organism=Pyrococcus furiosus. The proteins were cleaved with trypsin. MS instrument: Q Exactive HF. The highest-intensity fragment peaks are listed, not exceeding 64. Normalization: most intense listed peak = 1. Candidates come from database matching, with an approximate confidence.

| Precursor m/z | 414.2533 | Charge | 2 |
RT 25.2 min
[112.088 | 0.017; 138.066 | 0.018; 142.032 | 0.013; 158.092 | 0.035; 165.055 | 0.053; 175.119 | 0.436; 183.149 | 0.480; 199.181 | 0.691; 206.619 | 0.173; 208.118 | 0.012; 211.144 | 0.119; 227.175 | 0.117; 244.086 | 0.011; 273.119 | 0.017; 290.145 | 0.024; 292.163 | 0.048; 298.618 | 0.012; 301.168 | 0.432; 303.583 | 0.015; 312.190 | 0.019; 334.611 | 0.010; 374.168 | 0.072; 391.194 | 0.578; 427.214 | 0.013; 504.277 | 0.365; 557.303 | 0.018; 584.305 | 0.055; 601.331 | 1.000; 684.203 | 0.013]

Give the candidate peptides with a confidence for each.
IIPITDR
Est. probability: 0.99
Also possible: none in contention

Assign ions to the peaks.
- Imm-R-NH3, 112.088
- y1-NH3, 158.092
- y1, 175.119
- int. IP-CO, 183.149
- a2, 199.181
- int. IP, 211.144
- b2, 227.175
- y2-NH3, 273.119
- y2, 290.145
- y5-H2O²⁺, 292.163
- y5²⁺, 301.168
- int. PIT, 312.190
- y3-NH3, 374.168
- y3, 391.194
- y4, 504.277
- y5-NH3, 584.305
- y5, 601.331